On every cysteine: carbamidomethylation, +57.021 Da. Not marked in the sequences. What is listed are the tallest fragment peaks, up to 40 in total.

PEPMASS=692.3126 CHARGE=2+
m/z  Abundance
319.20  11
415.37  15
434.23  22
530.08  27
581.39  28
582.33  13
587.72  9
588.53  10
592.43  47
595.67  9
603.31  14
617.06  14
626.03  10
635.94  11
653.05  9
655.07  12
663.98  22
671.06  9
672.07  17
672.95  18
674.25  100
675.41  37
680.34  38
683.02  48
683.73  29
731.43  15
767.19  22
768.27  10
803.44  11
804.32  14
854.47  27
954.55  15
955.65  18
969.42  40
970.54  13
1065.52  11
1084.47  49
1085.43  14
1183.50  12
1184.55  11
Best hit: LSVDDSWFDSGR
Certainty: confident
Modifications: none
Calculated monoisotopic mass: 1382.6103 Da
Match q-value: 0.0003
Fragment assignments: y3 319.20 | b4 415.37 | y4 434.23 | b5 530.08 | y5 581.39 | y5 13C 582.33 | y10^2+ 592.43 | y11^2+ 635.94 | parent-18^2+ 683.02 | y6 767.19 | y6 13C 768.27 | b7 803.44 | y7 854.47 | y8 969.42 | y8 13C 970.54 | b9 1065.52 | y9 1084.47 | y9 13C 1085.43 | y10 1183.50

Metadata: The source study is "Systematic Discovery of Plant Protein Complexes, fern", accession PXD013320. Origin (species): Ceratopteris richardii. The digestion used trypsin. The instrument was Orbitrap Fusion. Low-resolution MS/MS; allow 0.5 m/z on fragment masses.